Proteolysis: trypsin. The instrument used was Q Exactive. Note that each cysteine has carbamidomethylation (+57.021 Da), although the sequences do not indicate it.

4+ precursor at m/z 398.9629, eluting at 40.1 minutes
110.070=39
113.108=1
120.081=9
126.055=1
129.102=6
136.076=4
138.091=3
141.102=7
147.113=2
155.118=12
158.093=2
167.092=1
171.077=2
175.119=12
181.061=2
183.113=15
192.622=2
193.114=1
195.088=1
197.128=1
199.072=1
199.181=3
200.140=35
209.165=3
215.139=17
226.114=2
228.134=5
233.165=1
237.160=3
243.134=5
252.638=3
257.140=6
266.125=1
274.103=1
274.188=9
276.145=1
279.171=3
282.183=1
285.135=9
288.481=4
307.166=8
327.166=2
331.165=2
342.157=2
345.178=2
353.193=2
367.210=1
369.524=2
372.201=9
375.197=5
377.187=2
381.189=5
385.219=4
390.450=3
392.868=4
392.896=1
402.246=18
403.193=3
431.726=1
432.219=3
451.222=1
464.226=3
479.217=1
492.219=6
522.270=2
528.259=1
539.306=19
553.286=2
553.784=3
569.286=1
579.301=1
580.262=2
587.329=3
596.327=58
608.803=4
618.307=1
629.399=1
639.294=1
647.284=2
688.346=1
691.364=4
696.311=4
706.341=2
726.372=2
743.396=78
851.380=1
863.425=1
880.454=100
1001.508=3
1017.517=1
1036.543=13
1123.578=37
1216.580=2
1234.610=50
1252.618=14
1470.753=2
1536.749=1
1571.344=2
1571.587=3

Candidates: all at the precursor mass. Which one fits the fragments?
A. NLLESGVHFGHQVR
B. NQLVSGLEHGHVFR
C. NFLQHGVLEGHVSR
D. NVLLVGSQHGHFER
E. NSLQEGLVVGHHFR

A

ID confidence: 99%
Peaks accounted for: 110.070 (H immonium), 120.081 (F immonium), 158.093 (y1-NH3), 167.092 (GH-CO internal), 175.119 (y1), 193.114 (y3-NH3^2+), 195.088 (GH internal), 200.140 (a2), 215.139 (LE-CO internal), 228.134 (b2), 243.134 (LE internal), 257.140 (HF-CO internal), 266.125 (HQ internal), 274.103 (ESG internal), 274.188 (y2), 285.135 (HF internal), 342.157 (HFG internal), 372.201 (y6^2+), 375.197 (y10^3+), 381.189 (SGVH internal), 385.219 (y3-NH3), 402.246 (y3), 432.219 (y7-NH3^2+), 479.217 (HFGH internal), 539.306 (y4), 553.286 (y10-H2O^2+), 553.784 (y10-NH3^2+), 579.301 (y5-NH3), 596.327 (y5), 726.372 (y6-NH3), 743.396 (y6), 863.425 (y7-NH3), 880.454 (y7), 1036.543 (y9), 1123.578 (y10), 1234.610 (y11-H2O), 1252.618 (y11)